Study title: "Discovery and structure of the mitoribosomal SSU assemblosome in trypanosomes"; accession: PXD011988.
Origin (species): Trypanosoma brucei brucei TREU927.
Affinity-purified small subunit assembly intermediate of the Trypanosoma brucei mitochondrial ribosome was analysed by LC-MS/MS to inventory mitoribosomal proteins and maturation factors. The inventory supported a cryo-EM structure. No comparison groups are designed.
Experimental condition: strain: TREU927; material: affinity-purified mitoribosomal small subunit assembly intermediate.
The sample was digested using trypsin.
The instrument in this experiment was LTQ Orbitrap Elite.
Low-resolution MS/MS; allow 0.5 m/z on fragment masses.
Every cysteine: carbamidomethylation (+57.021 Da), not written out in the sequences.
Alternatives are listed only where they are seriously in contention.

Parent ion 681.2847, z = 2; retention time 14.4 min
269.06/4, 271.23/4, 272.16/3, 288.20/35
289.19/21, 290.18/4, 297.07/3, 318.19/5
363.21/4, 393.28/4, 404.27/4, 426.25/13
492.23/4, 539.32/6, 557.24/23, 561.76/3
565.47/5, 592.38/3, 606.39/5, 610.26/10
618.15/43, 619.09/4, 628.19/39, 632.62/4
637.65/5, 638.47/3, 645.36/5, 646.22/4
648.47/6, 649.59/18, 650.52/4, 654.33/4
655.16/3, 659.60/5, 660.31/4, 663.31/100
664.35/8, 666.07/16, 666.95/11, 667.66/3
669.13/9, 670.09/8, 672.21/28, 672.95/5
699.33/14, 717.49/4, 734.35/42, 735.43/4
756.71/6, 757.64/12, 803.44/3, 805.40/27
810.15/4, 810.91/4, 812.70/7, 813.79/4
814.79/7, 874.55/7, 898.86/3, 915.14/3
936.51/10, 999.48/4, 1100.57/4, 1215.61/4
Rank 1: [Gln->pyro-Glu]-QGAGEMAAGNETDK (firm, 99%)
Modifications: cyclisation to pyroglutamate on the N-terminus
Formula: C53H84N16O24S
Precursor error: -1.2 ppm
Share of listed intensity explained: 54%
Bond coverage: 11 of 13
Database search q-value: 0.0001
Protein match: Trichohyalin (Tb07.13M20.220, Q57YC0)
Species: Trypanosoma brucei
Order taken from the database: Q1-A3
Assignments:
a4+	269.06
b4+	297.07
y3+	363.21
b5+	426.25
y4+	492.23
b6-H2O+	539.32
b6+	557.24
y11++	561.76
y5+	606.39
b7-H2O+	610.26
b7+	628.19
y6-H2O+	645.36
y6+	663.31
y6+ iso1	664.35
p-H2O++	672.21
b8+	699.33
y7+	734.35
y7+ iso1	735.43
y8+	805.40
y9+	936.51
b11+	999.48
b12+	1100.57
b13+	1215.61